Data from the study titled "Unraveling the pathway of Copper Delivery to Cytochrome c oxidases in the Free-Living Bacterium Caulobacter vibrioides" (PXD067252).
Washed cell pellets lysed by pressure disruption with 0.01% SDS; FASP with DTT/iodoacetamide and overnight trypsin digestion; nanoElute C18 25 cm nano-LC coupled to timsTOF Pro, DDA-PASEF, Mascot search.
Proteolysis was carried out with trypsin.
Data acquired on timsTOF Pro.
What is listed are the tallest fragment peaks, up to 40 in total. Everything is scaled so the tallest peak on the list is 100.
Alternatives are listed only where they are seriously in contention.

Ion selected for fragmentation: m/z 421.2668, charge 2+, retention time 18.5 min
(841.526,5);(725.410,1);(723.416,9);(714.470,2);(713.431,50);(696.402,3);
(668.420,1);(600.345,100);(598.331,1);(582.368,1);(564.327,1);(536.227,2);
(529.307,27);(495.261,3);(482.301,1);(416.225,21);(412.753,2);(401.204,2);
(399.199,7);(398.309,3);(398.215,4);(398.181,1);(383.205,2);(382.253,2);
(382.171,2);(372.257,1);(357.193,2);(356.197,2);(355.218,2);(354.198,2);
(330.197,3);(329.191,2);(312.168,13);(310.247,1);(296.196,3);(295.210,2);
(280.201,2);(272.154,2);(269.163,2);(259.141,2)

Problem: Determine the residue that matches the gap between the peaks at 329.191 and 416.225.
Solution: Difference 87.034, in line with serine (S) (residue mass 87.032).

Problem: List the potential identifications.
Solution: KLAISPGR, 0.99

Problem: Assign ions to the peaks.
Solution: 329.19 [y3+ +PGR]; 416.23 [y4+ +S]; 529.31 [y5+ +I]; 600.35 [y6+ +A]; 713.43 [y7+ +L]; 312.17 [y3-NH3+]; 398.22 [y4-H2O+]; 399.20 [y4-NH3+]; 696.40 [y7-NH3+]; 295.21 [b3-H2O+]; 296.20 [b3-NH3+]; 412.75 [precursor-NH3++]; 841.53 [precursor+]

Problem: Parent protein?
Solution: Glutamate synthase [NADPH] large chain (gltB, A0A0H3CDU5), residues 409 to 416.

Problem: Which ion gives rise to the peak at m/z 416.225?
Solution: You are looking at y4+ at m/z 416.225, which corresponds to the last 4 residues (SPGR), charge 1+.

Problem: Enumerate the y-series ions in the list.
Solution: y3, y4, y5, y6 and y7.

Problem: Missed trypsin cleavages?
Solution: 1, located after K1.